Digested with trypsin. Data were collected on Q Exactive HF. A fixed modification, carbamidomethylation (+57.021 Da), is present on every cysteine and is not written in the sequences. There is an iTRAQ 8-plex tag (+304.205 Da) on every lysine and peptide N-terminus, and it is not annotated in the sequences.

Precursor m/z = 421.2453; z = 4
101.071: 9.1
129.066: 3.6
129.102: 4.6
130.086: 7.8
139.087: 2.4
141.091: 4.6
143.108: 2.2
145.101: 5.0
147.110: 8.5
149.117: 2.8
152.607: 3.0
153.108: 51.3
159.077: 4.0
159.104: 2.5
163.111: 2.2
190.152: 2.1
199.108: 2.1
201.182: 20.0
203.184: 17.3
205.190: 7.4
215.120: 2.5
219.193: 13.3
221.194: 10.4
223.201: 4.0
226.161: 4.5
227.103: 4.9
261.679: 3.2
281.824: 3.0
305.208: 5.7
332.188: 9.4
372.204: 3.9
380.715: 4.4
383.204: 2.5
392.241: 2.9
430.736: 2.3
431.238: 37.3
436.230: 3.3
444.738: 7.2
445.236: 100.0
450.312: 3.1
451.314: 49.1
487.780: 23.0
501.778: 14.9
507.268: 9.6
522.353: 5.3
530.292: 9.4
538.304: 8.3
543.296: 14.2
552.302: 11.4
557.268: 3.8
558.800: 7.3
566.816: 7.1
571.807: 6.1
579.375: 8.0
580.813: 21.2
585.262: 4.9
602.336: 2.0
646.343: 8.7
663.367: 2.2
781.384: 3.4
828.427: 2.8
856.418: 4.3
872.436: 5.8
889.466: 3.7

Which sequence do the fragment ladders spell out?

The precursor has m/z 421.2453 and charge 4+, which gives a neutral mass of 1680.952 Da.

y ladder as read from the C-terminus, with water plus a proton (19.018) as the base:
y1 451.314: +432.296 = K(+304.21)
y2 522.353: +71.039 = A
y3 579.375: +57.022 = G
Step from the final y ion to the whole peptide (MH+): 1102.58 = unidentified residues

For the b series, read from the N-terminus and start from a proton (1.007):
b1 392.241: +391.234 = S with the terminal +304.21
b2 507.268: +115.027 = D
b3 663.367: +156.099 = R
b5 889.466: +226.099 = a gap (could be E + P, in either order)

Joining the ladders at b 889.466 and y 579.375: 214.13 = a gap (could be L/I + T, in either order)

What the steps support is SDR<gap 226.099><gap 214.13>GAK; they leave the rest open.

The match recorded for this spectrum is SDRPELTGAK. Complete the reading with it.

226.099 Da is PE, whose residues add up to 226.095.
214.13 Da is LT, whose residues add up to 214.132.
Total: 1680.962 Da calculated, 1680.952 Da from the precursor.

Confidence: 0.99
What each peak is: 101.071 internal GA-CO | 129.066 internal GA | 159.077 internal TG | 199.108 internal PE-CO | 226.161 y1++ | 227.103 internal PE | 261.679 y2++ | 332.188 b3++ | 372.204 b4-NH3++ | 380.715 b4++ | 383.204 internal RPE | 392.241 b1 | 436.230 b5-H2O++ | 445.236 b5++ | 451.314 y1 | 501.778 b6++ | 507.268 b2 | 522.353 y2 | 543.296 b7-H2O++ | 552.302 b7++ | 571.807 b8-H2O++ | 579.375 y3 | 580.813 b8++ | 646.343 b3-NH3 | 663.367 b3 | 872.436 b5-NH3 | 889.466 b5